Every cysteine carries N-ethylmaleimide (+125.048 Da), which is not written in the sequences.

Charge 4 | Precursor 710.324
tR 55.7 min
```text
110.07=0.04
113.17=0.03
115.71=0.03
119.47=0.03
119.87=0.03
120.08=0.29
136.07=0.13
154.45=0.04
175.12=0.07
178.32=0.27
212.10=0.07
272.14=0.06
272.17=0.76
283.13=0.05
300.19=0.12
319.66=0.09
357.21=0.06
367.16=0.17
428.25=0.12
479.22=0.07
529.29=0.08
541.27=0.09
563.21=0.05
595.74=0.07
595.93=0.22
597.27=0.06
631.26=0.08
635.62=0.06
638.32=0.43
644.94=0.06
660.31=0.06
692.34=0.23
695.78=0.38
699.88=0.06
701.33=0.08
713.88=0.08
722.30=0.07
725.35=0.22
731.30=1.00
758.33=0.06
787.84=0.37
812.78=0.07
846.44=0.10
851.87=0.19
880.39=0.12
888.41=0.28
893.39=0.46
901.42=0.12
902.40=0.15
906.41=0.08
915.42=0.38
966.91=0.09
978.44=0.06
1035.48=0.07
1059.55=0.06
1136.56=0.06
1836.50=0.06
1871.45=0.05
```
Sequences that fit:
#1 RMVEGSHYDDAEAIQTFYSPPGDPR 0.99
Mods: none; Theoretical neutral mass: 2837.2715 Da; Share of listed intensity explained: 63%; Cleavages seen: 14 of 24; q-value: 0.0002
Interpreted peaks: {"175.12": "y1", "272.17": "y2", "541.27": "y5", "638.32": "y6", "319.66": "y6(2+)", "725.35": "y7", "888.41": "y8", "1035.48": "y9", "660.31": "b6", "595.74": "b10(2+)", "631.26": "b11(2+)", "695.78": "b12(2+)", "731.30": "b13(2+)", "787.84": "b14(2+)", "851.87": "b15(2+)", "902.40": "b16(2+)", "722.30": "b13-H2O(2+)", "893.39": "b16-H2O(2+)", "966.91": "b17-H2O(2+)", "367.16": "PPGD internal", "110.07": "immonium H", "120.08": "immonium F", "136.07": "immonium Y"}

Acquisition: Species in the dataset: Yarrowia lipolytica and Rhodotorula toruloides. Proteolysis was carried out with trypsin. The fragmentation method was HCD.